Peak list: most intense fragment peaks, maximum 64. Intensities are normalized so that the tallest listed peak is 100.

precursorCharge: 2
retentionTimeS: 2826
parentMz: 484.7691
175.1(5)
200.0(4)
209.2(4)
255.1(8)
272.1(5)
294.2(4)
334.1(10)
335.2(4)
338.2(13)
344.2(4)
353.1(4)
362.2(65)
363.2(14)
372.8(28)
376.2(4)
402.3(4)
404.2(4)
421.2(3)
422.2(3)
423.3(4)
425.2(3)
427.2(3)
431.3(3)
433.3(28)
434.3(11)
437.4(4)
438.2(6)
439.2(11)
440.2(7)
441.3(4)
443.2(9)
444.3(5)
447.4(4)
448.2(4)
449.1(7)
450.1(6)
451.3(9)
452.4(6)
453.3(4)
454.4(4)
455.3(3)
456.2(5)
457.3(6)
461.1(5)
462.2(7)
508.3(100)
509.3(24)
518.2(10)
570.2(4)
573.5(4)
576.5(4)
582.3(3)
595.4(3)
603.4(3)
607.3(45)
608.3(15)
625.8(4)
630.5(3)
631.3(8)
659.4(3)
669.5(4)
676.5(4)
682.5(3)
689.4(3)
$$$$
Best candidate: [Gln->pyro-Glu]-QIHVGLYR, probability 0.99
Modified residues: cyclisation to pyroglutamate on the N-terminus; Molecular formula: C45H69N13O11; Calculated monoisotopic mass: 967.5240 Da; Precursor error: -0.3 ppm; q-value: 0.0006; From protein: BRCT domain-containing protein (TCDM_08770, V5B718); Taxon: Trypanosoma cruzi; Observed mass: 967.524 Da
Peak labels:
- 508.3: y4
- 362.2: b3
- 607.3: y5
- 433.3: y3-H2O or a4
- 372.8: y6²⁺
- 509.3: y4 iso1
- 608.3: y5 iso1
- 363.2: b3 iso1
- 338.2: y2
- 334.1: a3
- 518.2: b5
- 443.2: b4-H2O
- 451.3: y3
- 631.3: b6
- 175.1: y1
- 344.2: b3-H2O

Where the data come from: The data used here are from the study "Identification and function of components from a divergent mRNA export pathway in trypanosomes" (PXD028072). Species of origin: Trypanosoma cruzi Dm28c. Conditions of this sample: strain: Dm28c; genotype: wild type. The proteins had been digested by trypsin. The measurements were made on LTQ Orbitrap XL ETD. Fragment m/z values are accurate only to about 0.5.